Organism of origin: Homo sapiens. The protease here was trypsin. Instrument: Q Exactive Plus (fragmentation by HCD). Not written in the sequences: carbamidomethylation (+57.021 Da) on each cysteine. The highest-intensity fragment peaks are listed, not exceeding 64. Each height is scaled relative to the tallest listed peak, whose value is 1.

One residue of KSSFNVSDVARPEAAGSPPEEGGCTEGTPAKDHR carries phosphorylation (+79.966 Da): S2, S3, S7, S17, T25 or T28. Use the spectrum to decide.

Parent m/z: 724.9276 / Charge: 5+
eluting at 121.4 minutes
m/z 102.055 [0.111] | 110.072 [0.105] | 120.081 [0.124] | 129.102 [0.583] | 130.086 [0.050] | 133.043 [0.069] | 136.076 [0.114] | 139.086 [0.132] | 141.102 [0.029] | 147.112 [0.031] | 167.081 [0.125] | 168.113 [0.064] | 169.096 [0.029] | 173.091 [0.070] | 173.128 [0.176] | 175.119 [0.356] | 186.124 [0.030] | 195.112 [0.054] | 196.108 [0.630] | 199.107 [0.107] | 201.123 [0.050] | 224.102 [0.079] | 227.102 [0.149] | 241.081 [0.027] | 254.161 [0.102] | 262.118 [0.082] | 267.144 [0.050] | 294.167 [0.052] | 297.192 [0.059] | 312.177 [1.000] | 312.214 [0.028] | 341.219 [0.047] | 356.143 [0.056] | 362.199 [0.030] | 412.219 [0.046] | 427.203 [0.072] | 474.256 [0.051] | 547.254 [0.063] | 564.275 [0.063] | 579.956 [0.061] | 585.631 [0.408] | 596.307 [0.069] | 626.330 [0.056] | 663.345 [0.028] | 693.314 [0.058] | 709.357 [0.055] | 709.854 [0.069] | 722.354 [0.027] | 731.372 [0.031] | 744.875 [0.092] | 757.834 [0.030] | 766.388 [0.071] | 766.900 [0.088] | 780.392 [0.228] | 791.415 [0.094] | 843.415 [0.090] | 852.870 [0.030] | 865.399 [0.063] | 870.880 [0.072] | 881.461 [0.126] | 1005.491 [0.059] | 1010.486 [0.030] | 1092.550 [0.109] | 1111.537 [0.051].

The residue carrying it is S17: KSSFNVSDVARPEAAGS(+79.97)PPEEGGCTEGTPAKDHR. Placement on S17 fits y_13++ at 693.314, y_16++ at 870.880 and y_10+ at 1111.537; placement on T25 does not. b_11++ at 596.307, b_14++ at 744.875 and b_15++ at 780.392: consistent with S17, not with S7. A modification at S17 accounts for y_13++ at 693.314, y_16++ at 870.880 and y_8+ at 881.461, whereas one at T28 does not.

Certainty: 99%
Peak labels:
ion	m/z
imm(E)	102.055
imm(H)	110.072
imm(F)	120.081
imm(C(cam))	133.043
PA-CO internal	141.102
PA internal	169.096
y_1+	175.119
PP internal	195.112
b_2-NH3+	199.107
PE internal	227.102
RP internal	254.161
FN internal	262.118
y_2-H2O+	294.167
PAK internal	297.192
y_2+	312.177
PEE internal	356.143
y_6++	362.199
PAKD internal	412.219
y_3+	427.203
b_5-NH3+	547.254
b_5+	564.275
b_11++	596.307
y_5+	626.330
b_6+	663.345
y_13++	693.314
b_13++	709.357
b_13++ 13C	709.854
b_14++	744.875
y_14++	757.834
b_15++	780.392
b_17-H3PO4++	843.415
b_8+	865.399
y_16++	870.880
y_8+	881.461
y_9+	1010.486
y_10+	1111.537